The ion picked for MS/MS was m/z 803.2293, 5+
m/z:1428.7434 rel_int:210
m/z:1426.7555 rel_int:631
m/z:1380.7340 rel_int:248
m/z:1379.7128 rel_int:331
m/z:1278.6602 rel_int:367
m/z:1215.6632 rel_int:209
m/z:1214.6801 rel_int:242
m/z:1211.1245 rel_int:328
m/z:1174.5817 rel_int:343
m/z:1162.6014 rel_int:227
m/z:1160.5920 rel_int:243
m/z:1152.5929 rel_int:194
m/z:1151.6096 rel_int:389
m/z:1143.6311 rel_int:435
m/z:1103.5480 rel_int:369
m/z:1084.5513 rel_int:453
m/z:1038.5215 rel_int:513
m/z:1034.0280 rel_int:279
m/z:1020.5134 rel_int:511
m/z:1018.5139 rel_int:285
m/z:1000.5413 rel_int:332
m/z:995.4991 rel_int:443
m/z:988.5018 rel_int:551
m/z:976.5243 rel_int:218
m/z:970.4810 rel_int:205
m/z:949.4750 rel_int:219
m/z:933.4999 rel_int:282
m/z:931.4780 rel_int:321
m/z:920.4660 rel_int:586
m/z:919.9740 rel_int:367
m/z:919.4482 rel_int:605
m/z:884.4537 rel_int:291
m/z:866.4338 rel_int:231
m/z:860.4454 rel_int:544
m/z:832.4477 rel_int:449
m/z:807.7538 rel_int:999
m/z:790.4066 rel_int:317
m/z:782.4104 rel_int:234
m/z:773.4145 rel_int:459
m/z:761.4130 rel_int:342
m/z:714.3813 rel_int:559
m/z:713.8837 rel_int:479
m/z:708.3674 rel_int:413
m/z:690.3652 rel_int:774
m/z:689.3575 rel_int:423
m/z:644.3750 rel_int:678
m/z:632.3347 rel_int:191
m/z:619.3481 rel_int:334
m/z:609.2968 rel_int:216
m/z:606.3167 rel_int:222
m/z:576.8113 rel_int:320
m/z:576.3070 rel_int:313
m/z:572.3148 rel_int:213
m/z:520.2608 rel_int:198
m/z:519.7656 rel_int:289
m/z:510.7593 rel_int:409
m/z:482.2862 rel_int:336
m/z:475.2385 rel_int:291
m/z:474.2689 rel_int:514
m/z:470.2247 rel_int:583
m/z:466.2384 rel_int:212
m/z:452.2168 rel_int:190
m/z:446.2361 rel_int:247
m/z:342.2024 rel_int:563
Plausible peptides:
1. VDVHSAVGTTALLDLVPGVTDLAGFHPDAPLTAAAHHAVR (0.99)
Mods: none | Calculated monoisotopic mass: 4011.0966 Da | Explained intensity: 62% | Backbone bonds with an ion: 22 of 39
Interpreted peaks: 342.20 -> int. LLD, 470.22 -> int. PGVTD, 475.24 -> b10-H2O^2+, 482.29 -> y4, 510.76 -> b11-H2O^2+, 519.77 -> b11^2+, 520.26 -> b5-H2O, 572.31 -> y11^2+, 576.31 -> b12^2+, 576.81 -> b12^2+ isotope, 609.30 -> b6, 619.35 -> y5, 690.37 -> b14^2+, 708.37 -> b7, 713.88 -> y14^2+, 714.38 -> y14^2+ isotope, 761.41 -> y7, 773.41 -> y15-H2O^2+, 782.41 -> y15^2+, 807.75 -> y24^3+, 832.45 -> y8, 866.43 -> b9, 884.45 -> y17^2+, 919.97 -> y18^2+, 933.50 -> y9, 949.48 -> b10-H2O, 976.52 -> y19^2+, 1020.51 -> b11-H2O, 1034.03 -> y20^2+, 1038.52 -> b11, 1084.55 -> y21^2+, 1143.63 -> y11, 1151.61 -> b12, 1162.60 -> y23^2+, 1211.12 -> y24^2+, 1214.68 -> y12, 1379.71 -> b14, 1426.76 -> y14

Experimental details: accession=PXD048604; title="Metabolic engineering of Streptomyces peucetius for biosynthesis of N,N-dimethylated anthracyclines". Source organism: Streptomyces peucetius subsp. caesius. Proteins were subjected to digestion with trypsin. Instrument: Q Exactive HF (fragmentation by HCD).